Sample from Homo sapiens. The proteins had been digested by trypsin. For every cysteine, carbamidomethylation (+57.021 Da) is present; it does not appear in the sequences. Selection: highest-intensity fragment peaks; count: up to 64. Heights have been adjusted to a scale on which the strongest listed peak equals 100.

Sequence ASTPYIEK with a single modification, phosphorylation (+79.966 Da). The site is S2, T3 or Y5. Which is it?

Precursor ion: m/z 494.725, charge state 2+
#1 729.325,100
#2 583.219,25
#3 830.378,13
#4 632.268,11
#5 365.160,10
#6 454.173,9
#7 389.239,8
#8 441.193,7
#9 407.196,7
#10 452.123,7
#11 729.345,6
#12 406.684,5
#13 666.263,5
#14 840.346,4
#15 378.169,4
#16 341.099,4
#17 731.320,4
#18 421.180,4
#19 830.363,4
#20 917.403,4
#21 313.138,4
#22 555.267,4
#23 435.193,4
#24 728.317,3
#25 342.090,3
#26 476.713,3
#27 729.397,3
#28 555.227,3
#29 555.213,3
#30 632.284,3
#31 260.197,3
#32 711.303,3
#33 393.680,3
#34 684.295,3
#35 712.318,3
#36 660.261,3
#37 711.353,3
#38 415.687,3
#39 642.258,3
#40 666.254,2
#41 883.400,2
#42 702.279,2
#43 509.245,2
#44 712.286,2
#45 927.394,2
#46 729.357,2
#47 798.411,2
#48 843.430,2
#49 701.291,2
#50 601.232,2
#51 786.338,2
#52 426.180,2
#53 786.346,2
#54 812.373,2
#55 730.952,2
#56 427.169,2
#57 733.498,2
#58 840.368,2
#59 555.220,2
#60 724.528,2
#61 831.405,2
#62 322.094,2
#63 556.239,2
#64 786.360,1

With the modification on Y5 there is a fit to y5^2 at 365.160, y4 at 632.268 and y5 at 729.325; with it on T3 there is not. With the modification on Y5 there is a fit to y5^2 at 365.160, y4 at 632.268 and y5 at 729.325; with it on S2 there is not. Site: Y5. Peptide: ASTPY[Phospho]IEK.

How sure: almost certain
Peak labels:
y5^2 365.16
y3 389.24
y6-18^2 406.68
y6^2 415.69
int(PY[Phospho]I) 454.17
int(TPY[Phospho]I) 555.22
int(PY[Phospho]IE) 583.22
y4 632.27
y5-18 711.30
y5-17 712.29
y5 729.33
y6-18 812.37
y6 830.36
y7 917.40